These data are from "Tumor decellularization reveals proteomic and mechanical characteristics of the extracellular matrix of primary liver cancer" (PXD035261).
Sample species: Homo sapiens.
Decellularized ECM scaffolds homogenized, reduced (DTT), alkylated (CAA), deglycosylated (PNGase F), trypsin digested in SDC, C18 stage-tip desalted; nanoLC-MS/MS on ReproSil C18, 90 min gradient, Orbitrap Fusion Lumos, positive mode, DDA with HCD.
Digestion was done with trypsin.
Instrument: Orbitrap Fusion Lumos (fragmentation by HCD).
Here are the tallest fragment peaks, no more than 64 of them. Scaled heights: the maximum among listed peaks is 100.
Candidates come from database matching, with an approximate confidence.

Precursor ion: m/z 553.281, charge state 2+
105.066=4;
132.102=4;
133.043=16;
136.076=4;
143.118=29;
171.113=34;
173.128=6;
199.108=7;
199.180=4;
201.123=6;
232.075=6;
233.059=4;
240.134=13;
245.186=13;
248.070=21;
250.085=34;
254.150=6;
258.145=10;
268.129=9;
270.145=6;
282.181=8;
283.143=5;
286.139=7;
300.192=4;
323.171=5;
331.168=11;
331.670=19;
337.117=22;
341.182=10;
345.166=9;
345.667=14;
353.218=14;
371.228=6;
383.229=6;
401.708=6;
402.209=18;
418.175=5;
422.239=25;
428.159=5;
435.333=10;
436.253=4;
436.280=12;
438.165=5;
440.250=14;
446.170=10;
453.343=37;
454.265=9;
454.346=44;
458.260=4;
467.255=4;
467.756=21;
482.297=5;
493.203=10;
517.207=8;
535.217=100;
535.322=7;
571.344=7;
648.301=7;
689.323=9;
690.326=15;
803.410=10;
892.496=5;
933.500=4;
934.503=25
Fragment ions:
  133.04 immonium C(cam)
  143.12 a2
  171.11 b2
  232.08 y2-18
  240.13 b3-18
  250.09 y2
  258.15 b3
  268.13 internal PTS-18
  286.14 internal PTS
  337.12 y3
  353.22 b4-18
  371.23 b4
  438.17 y4
  440.25 b5-18
  446.17 internal PTSC(+57.02)
  458.26 b5
  517.21 y5-18
  535.22 y5
  571.34 b6
  648.30 y6
Peptide: VASISLPTSC(+57.02)A
Reliability: 99%
Competing matches: none
Backbone bonds with an ion: 8 of 10
Protein match: Serine protease 1 (PRSS1, P00760)
Organism: Bos taurus